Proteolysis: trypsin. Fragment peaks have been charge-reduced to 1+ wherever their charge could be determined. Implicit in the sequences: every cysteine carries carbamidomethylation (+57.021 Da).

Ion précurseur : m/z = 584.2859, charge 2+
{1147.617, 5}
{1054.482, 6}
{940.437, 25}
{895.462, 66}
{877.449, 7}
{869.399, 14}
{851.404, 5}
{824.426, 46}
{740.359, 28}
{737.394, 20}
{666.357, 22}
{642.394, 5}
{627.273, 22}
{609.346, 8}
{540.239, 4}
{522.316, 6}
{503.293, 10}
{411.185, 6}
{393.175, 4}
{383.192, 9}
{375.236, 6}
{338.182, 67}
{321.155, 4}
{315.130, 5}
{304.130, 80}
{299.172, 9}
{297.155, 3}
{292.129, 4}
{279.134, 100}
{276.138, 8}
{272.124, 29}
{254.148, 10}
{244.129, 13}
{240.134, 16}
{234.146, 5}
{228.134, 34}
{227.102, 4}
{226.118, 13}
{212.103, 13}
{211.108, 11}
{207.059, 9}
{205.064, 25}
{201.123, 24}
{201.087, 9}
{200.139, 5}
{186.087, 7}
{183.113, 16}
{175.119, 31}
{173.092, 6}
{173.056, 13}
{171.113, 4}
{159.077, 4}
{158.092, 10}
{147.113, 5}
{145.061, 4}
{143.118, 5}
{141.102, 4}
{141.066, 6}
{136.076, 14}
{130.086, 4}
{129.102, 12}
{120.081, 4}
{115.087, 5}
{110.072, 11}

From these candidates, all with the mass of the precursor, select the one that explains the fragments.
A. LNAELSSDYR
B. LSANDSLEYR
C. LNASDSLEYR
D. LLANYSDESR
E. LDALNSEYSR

A, sequence LNAELSSDYR. Matched b and y ions per candidate: 10 for A, 4 for B, 7 for C, 2 for D and 2 for E.

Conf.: 99%
Peak assignments:
  136.08 Y immonium
  158.09 y1-NH3
  175.12 y1
  200.14 a2
  211.11 b2-NH3
  228.13 b2
  299.17 b3
  315.13 NAE internal
  321.16 y2-NH3
  338.18 y2
  411.19 b4-NH3
  540.24 y4
  627.27 y5
  740.36 y6
  869.40 y7
  940.44 y8
  1054.48 y9